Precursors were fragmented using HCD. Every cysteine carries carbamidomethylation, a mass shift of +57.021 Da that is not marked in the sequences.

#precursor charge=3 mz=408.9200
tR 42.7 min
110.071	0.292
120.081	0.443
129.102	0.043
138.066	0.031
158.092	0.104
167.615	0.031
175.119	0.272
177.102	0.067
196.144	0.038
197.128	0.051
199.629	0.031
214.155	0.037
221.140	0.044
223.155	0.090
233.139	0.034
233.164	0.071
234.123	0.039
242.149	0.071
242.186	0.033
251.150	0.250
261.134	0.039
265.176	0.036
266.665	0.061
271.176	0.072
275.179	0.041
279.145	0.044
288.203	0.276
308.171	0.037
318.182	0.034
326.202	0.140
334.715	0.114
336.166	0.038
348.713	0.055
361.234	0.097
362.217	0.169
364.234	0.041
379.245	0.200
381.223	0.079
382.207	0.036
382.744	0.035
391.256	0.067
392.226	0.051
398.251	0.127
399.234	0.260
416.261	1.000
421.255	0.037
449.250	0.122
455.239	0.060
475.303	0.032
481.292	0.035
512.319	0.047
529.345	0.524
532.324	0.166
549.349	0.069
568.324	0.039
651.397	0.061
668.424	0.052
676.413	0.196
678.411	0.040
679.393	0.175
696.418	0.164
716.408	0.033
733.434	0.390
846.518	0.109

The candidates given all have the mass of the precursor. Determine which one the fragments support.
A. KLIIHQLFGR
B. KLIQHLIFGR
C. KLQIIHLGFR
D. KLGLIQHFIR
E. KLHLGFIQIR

E = KLHLGFIQIR. Matches among the b and y ions: 2 for A, 2 for B, 2 for C, 3 for D and 14 for E.

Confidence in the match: 90%
Fragment matches: 110.071 is Imm-H; 120.081 is Imm-F; 158.092 is y1-NH3; 175.119 is y1; 214.155 is int. IQ-CO; 223.155 is int. LH-CO; 242.149 is int. IQ; 242.186 is b2; 251.150 is int. LH; 265.176 is y4++; 266.665 is b5-NH3++; 271.176 is y2-NH3; 275.179 is b5++; 288.203 is y2; 308.171 is int. HLG; 318.182 is int. LGF; 348.713 is b6++; 361.234 is b3-H2O; 362.217 is b3-NH3; 364.234 is int. LHL; 379.245 is b3; 398.251 is y3-H2O; 399.234 is y3-NH3; 416.261 is y3; 421.255 is int. LHLG; 455.239 is int. HLGF; 475.303 is b4-NH3; 512.319 is y4-NH3; 529.345 is y4; 532.324 is b5-NH3; 549.349 is b5; 668.424 is a6; 676.413 is y5; 678.411 is b6-H2O; 679.393 is b6-NH3; 696.418 is b6; 716.408 is y6-NH3; 733.434 is y6; 846.518 is y7